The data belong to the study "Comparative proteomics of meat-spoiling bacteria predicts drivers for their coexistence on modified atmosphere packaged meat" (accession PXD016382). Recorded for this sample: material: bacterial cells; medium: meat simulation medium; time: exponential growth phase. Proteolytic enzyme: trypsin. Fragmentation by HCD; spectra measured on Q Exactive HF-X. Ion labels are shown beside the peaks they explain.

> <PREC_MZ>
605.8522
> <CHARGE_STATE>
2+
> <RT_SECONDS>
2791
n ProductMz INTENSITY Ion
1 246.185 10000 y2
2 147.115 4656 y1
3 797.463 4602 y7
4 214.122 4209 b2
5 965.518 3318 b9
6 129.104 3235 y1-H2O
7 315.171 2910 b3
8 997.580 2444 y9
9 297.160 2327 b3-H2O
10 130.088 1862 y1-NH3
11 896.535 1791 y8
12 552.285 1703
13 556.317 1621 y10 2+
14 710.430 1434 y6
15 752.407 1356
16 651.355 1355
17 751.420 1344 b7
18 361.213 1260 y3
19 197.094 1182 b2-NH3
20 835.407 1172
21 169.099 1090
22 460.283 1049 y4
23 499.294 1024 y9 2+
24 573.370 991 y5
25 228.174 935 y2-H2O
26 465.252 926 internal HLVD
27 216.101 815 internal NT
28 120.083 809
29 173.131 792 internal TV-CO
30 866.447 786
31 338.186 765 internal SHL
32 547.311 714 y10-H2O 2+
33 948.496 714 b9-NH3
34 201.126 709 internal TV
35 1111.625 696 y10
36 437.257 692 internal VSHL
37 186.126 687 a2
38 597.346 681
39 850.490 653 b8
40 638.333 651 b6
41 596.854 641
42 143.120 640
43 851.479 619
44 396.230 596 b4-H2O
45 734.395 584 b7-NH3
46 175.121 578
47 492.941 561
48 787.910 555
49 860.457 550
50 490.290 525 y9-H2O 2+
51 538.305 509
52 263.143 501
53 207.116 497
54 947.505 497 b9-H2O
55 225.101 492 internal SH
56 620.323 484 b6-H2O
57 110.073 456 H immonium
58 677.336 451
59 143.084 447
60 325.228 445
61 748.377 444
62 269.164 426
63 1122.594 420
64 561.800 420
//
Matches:
1. VNTVSHLVDVK [0.99]
Mods: none; Formula: C53H91N15O17; Matched intensity: 79%; Bond coverage: 10 of 10; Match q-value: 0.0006; Neutral mass: 1209.690 Da